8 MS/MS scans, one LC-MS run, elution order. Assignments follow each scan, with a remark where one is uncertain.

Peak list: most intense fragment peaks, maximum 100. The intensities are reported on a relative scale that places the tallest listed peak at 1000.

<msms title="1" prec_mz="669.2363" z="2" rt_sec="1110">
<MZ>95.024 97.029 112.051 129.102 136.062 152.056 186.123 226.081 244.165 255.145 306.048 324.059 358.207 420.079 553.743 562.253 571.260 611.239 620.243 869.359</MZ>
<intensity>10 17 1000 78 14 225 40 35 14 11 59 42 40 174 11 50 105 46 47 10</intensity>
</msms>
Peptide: KGS[+79.9663]S[+79.9663]SDEEGGPK [40%]; or KGS[+79.9663]SS[+79.9663]DEEGGPK [30%]; or KGSS[+79.9663]S[+79.9663]DEEGGPK [15%]
Too few site-determining ions to place the modification firmly.
Ions assigned (best match):
* 129.102 = y1-H2O
* 186.123 = b2
* 244.165 = y2
* 255.145 = b3-H3PO4
* 358.207 = y4
* 620.243 = precursor-H3PO4++

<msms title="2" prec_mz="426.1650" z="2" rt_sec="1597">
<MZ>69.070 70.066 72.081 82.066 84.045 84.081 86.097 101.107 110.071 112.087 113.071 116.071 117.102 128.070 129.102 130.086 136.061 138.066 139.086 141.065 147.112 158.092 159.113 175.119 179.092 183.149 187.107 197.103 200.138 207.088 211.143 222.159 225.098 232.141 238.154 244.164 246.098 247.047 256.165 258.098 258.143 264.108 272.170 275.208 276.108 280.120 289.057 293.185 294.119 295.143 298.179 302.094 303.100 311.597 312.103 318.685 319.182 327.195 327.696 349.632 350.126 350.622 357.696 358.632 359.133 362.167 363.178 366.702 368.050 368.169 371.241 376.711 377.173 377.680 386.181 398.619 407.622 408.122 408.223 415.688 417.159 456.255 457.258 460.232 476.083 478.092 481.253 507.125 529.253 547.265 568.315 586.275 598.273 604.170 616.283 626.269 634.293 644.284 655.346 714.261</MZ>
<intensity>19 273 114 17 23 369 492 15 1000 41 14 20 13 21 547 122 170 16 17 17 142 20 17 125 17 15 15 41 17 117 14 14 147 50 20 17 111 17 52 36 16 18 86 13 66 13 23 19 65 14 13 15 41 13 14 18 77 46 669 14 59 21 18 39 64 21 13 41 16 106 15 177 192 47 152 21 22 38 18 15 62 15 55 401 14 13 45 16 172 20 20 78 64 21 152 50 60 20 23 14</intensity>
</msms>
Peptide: HSS[+79.9663]PMGR [95%]
Ions assigned:
* 70.066 = P immonium
* 110.071 = H immonium
* 112.087 = R-NH3 immonium
* 158.092 = y1-NH3
* 175.119 = y1
* 197.103 = a2
* 207.088 = b2-H2O
* 225.098 = b2
* 232.141 = y2
* 294.119 = b3-H3PO4
* 363.178 = y3
* 377.173 = precursor-H3PO4++
* 417.159 = precursor-H2O++
* 460.232 = y4
* 529.253 = y5-H3PO4
* 616.283 = y6-H3PO4
* 714.261 = y6

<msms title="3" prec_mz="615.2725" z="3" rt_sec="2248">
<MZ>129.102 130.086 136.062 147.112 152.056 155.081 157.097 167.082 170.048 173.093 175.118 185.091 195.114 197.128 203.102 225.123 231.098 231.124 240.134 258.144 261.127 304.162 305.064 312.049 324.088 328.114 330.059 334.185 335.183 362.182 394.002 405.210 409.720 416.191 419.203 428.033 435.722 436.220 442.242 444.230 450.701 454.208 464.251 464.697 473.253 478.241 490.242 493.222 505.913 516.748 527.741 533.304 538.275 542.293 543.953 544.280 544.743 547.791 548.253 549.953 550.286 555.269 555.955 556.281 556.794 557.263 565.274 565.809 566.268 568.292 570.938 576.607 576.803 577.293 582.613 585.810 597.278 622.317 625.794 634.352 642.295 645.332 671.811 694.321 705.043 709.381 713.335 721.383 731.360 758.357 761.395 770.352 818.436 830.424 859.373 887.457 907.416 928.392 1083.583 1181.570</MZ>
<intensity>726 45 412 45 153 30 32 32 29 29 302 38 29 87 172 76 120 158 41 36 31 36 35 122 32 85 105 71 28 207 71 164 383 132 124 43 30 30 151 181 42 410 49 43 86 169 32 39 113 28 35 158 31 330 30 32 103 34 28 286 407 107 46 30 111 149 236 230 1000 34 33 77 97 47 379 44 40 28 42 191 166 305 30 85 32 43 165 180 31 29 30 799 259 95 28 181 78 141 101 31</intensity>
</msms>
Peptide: TEKHS[+79.9663]PVS[+79.9663]PSTKTER [99%]
Ions assigned:
* 175.118 = y1
* 203.102 = a2
* 231.098 = b2
* 304.162 = y2
* 405.210 = y3
* 409.720 = y7++
* 444.230 = y8-H3PO4++
* 464.697 = b8-H3PO4++
* 478.241 = b4-H2O
* 493.222 = y8++
* 533.304 = y4
* 542.293 = y10-H3PO4++
* 565.274 = b5-H3PO4
* 582.613 = precursor-H3PO4+++
* 625.794 = y11-H3PO4++
* 634.352 = y5
* 694.321 = y12-H3PO4++
* 721.383 = y6
* 761.395 = b7-H3PO4
* 818.436 = y7
* 859.373 = b7
* 887.457 = y8-H3PO4
* 928.392 = b8-H3PO4
* 1083.583 = y10-H3PO4

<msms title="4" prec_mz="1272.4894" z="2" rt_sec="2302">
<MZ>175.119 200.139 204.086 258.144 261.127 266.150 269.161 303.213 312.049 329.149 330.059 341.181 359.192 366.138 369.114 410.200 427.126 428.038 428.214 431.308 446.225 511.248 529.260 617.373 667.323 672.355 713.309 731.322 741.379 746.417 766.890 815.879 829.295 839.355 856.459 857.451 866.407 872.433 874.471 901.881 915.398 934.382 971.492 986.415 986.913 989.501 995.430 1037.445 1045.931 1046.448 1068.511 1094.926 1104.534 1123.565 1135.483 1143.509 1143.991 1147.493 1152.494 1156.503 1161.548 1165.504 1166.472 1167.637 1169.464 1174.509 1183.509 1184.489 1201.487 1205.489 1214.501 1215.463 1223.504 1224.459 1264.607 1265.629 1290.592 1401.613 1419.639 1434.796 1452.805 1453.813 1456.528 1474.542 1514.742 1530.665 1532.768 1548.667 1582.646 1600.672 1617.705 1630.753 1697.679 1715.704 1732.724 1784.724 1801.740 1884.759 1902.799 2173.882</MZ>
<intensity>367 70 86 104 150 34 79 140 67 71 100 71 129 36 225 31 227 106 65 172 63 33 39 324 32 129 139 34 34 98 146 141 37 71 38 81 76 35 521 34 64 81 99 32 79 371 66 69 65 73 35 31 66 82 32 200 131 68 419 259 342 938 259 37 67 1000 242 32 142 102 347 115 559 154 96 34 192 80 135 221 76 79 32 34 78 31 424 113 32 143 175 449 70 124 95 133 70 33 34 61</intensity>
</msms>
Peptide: TGVTSTS[+79.9663]DS[+79.9663]EEEGDDQEGEKKR [55%]; or TGVTST[+79.9663]SDS[+79.9663]EEEGDDQEGEKKR [35%]; or TGVTS[+79.9663]TSDS[+79.9663]EEEGDDQEGEKKR [10%]
Too few site-determining ions to place the modification firmly.
Ions assigned (best match):
* 175.119 = y1
* 258.144 = b3
* 303.213 = y2
* 341.181 = b4-H2O
* 359.192 = b4
* 428.214 = b5-H2O
* 431.308 = y3
* 446.225 = b5
* 529.260 = b6-H2O
* 617.373 = y5
* 731.322 = b8-H3PO4
* 746.417 = y6
* 829.295 = b8
* 856.459 = y7-H2O
* 857.451 = y7-NH3
* 874.471 = y7
* 971.492 = y8-H2O
* 989.501 = y8
* 1094.926 = y19-H3PO4++
* 1104.534 = y9
* 1161.548 = y10
* 1223.504 = precursor-H3PO4++
* 1290.592 = y11
* 1401.613 = y12-H2O
* 1419.639 = y12
* 1530.665 = y13-H2O
* 1548.667 = y13
* 1617.705 = y14-H3PO4
* 1732.724 = y15-H3PO4

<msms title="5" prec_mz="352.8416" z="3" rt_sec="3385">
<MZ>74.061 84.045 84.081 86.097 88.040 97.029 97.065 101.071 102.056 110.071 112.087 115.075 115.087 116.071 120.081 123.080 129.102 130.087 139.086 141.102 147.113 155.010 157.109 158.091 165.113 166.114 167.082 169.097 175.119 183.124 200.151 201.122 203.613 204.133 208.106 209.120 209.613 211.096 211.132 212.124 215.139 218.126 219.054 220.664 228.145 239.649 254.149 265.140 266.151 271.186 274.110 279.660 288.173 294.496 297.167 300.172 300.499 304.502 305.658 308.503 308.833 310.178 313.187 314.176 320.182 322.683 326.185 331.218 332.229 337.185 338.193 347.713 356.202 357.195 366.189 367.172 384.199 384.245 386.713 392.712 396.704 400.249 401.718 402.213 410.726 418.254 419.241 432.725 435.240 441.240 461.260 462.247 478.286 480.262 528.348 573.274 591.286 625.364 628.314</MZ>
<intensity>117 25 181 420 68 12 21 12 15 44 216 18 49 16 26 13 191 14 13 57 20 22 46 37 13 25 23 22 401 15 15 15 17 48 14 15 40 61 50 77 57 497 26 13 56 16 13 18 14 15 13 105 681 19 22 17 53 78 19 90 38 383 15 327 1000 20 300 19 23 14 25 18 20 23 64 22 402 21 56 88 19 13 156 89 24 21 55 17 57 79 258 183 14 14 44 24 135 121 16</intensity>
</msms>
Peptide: RASS[+79.9663]PFRR [80%]; or RAS[+79.9663]SPFRR [15%]
Too few site-determining ions to place the modification firmly.
Ions assigned (best match):
* 112.087 = R-NH3 immonium
* 120.081 = F immonium
* 157.109 = y1-H2O
* 158.091 = b3++
* 166.114 = y2++
* 175.119 = y1
* 200.151 = a2
* 228.145 = b2
* 239.649 = y3++
* 279.660 = y4-NH3++
* 288.173 = y4++
* 297.167 = b3-H2O
* 320.182 = precursor-H3PO4+++
* 322.683 = y5-H3PO4++
* 331.218 = y2
* 384.199 = b4-H3PO4
* 392.712 = b7-H3PO4++
* 401.718 = y7-H3PO4++
* 461.260 = y3-NH3
* 478.286 = y3
* 628.314 = b6-H3PO4

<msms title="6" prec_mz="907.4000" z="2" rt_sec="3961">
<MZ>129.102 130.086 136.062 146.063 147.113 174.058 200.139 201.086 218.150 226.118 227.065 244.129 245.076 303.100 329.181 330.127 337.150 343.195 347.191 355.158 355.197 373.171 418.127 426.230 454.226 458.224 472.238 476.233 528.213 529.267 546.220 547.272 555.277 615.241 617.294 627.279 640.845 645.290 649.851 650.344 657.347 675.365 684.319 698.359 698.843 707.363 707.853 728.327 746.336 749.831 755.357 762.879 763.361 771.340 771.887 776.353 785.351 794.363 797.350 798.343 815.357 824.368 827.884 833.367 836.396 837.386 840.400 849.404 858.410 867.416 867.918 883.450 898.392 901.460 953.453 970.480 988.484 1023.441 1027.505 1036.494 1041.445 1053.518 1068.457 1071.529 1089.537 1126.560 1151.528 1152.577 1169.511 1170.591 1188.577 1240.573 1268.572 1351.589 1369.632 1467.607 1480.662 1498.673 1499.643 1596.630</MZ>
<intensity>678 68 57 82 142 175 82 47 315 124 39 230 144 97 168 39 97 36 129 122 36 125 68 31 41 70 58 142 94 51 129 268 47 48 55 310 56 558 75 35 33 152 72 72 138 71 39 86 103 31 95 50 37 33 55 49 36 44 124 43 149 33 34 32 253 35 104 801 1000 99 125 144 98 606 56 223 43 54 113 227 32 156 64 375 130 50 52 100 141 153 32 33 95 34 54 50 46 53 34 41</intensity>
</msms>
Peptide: [+42.0106]-MEDKVTS[+79.9663]PEKAEEAK [99%]
Ions assigned:
* 129.102 = y1-H2O
* 130.086 = y1-NH3
* 146.063 = a1
* 147.113 = y1
* 174.058 = b1
* 200.139 = y2-H2O
* 201.086 = internal AE
* 218.150 = y2
* 227.065 = internal ED-H2O
* 244.129 = internal DK
* 245.076 = internal ED
* 303.100 = b2
* 329.181 = y3-H2O
* 330.127 = internal AEE
* 343.195 = internal DKV
* 347.191 = y3
* 355.158 = internal EDK-H2O
* 355.197 = internal PEK
* 373.171 = internal EDK
* 418.127 = b3
* 426.230 = internal PEKA
* 458.224 = y4-H2O
* 472.238 = internal EDKV
* 476.233 = y4
* 528.213 = b4-H2O
* 546.220 = b4
* 547.272 = y5
* 555.277 = internal PEKAE
* 617.294 = a5
* 627.279 = b5-H2O
* 645.290 = b5
* 649.851 = y12-H3PO4++
* 675.365 = y6
* 684.319 = internal PEKAEE
* 698.843 = y12++
* 707.363 = y13-H3PO4++
* 728.327 = b6-H2O
* 746.336 = b6
* 749.831 = b13-H3PO4++
* 771.887 = y14-H3PO4++
* 785.351 = b14-H3PO4++
* 815.357 = b7-H3PO4
* 858.410 = precursor-H3PO4++
* 883.450 = y8-H2O
* 898.392 = precursor-H2O++
* 901.460 = y8
* 970.480 = y9-H3PO4
* 1041.445 = b9-H3PO4
* 1068.457 = y9
* 1071.529 = y10-H3PO4
* 1169.511 = y10
* 1170.591 = y11-H3PO4
* 1268.572 = y11
* 1369.632 = b12-H3PO4
* 1467.607 = b12
* 1498.673 = b13-H3PO4

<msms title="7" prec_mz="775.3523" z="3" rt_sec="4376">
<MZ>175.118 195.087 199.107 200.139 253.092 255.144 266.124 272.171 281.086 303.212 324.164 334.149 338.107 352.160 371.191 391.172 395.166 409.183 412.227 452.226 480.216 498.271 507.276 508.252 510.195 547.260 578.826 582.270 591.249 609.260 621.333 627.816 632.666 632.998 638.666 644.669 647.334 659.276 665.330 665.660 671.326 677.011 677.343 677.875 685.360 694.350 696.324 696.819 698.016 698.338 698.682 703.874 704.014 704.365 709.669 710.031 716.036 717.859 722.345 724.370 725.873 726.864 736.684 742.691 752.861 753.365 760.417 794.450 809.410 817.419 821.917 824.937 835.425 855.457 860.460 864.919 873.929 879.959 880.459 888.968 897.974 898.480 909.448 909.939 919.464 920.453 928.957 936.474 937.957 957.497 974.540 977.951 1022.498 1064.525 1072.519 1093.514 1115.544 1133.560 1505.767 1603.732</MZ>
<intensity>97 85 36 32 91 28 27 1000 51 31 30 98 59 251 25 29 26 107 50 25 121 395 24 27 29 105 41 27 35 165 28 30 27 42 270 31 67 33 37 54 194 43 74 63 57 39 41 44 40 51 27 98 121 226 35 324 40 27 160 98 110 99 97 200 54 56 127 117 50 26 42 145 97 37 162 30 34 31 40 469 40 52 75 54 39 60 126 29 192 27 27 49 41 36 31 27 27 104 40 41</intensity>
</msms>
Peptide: VDHGAEIITQS[+79.9663]PGRSSVAS[+79.9663]PR [95%]
Ions assigned:
* 175.118 = y1
* 195.087 = internal HG
* 253.092 = internal DH
* 255.144 = y2-NH3
* 266.124 = internal HGA
* 272.171 = y2
* 324.164 = a3
* 334.149 = b3-H2O
* 338.107 = internal VAS[+79.9663]
* 352.160 = b3
* 371.191 = internal GAEI
* 391.172 = b4-H2O
* 395.166 = internal HGAE
* 409.183 = b4
* 412.227 = y4-H3PO4
* 452.226 = a5
* 480.216 = b5
* 498.271 = y10-H3PO4++
* 510.195 = internal ITQS[+79.9663]
* 547.260 = y10++
* 591.249 = b6-H2O
* 609.260 = b6
* 685.360 = y7-H3PO4
* 694.350 = a7
* 696.324 = y13-H3PO4++
* 696.819 = y13-H3PO4++ isotope
* 722.345 = b7
* 742.691 = precursor-H3PO4+++
* 752.861 = y14-H3PO4++
* 753.365 = y14-H3PO4++ isotope
* 817.419 = b8-H2O
* 835.425 = b8
* 873.929 = y16-H3PO4++
* 898.480 = y9-H3PO4
* 909.448 = y17-H3PO4++
* 936.474 = b9
* 937.957 = y18-H3PO4++
* 977.951 = b19-H3PO4++
* 1064.525 = b10
* 1093.514 = y10
* 1133.560 = b11-H3PO4

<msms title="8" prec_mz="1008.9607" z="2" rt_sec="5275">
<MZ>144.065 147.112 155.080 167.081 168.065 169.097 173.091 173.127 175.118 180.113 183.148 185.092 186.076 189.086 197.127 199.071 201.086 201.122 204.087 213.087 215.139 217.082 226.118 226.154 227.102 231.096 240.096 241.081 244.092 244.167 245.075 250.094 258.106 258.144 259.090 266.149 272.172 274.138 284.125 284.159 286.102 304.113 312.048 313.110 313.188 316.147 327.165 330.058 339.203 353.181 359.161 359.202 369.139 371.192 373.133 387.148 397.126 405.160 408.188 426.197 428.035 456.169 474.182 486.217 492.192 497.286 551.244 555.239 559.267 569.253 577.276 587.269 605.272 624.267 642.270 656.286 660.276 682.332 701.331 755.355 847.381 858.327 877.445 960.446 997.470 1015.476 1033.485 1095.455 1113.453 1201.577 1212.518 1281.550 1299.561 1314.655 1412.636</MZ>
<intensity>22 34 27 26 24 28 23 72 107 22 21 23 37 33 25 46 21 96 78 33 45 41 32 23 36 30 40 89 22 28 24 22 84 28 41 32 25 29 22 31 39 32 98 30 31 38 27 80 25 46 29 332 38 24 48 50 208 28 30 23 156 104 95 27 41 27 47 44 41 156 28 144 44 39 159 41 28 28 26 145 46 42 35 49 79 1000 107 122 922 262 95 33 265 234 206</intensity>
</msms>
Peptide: TSSESIISVPASSTSGS[+79.9663]PSR [70%]; or TSSESIISVPASSTS[+79.9663]GSPSR [15%]; or TSSESIISVPASS[+79.9663]TSGSPSR [10%]
Too few site-determining ions to place the modification firmly.
Ions assigned (best match):
* 167.081 = internal PS-H2O
* 169.097 = internal PA
* 173.127 = internal SI-CO
* 175.118 = y1
* 185.092 = internal PS
* 189.086 = b2
* 197.127 = internal VP
* 199.071 = internal SE-H2O
* 201.122 = internal SI
* 217.082 = internal SE
* 258.106 = b3-H2O
* 266.149 = internal SVP-H2O
* 284.159 = internal SVP
* 286.102 = internal SSE-H2O
* 304.113 = internal SSE
* 359.202 = y3
* 387.148 = b4-H2O
* 405.160 = b4
* 474.182 = b5-H2O
* 492.192 = b5
* 587.269 = b6-H2O
* 605.272 = b6
* 847.381 = y9-H3PO4
* 858.327 = y8
* 1015.476 = y11-H3PO4
* 1113.453 = y11
* 1201.577 = y13-H3PO4
* 1212.518 = y12
* 1281.550 = y13-H2O
* 1299.561 = y13
* 1314.655 = y14-H3PO4
* 1412.636 = y14

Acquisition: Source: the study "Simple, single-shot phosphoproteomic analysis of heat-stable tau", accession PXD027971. The study covers Macaca mulatta and Rattus norvegicus. The study develops an antibody-free, single-shot LC-MS/MS method to profile phosphorylation across the whole heat-stable tau protein, first in young versus aged rat frontal cortex and then in rhesus macaque prefrontal cortex. Macaques of different ages, young (<18 years) and aged (>18 years), including an aged animal with known low tau phosphorylation, were analysed. Each sample was run as total lysate and after TiO2 phosphopeptide enrichment, using either DTT or TCEP reduction. Sample conditions: material: dorsolateral prefrontal cortex; time: 28.6 years of age; age group: aged; extract: heat-stable fraction, TiO2 phosphopeptide enrichment. Enzyme used for proteolysis: trypsin. The instrument used was Q Exactive.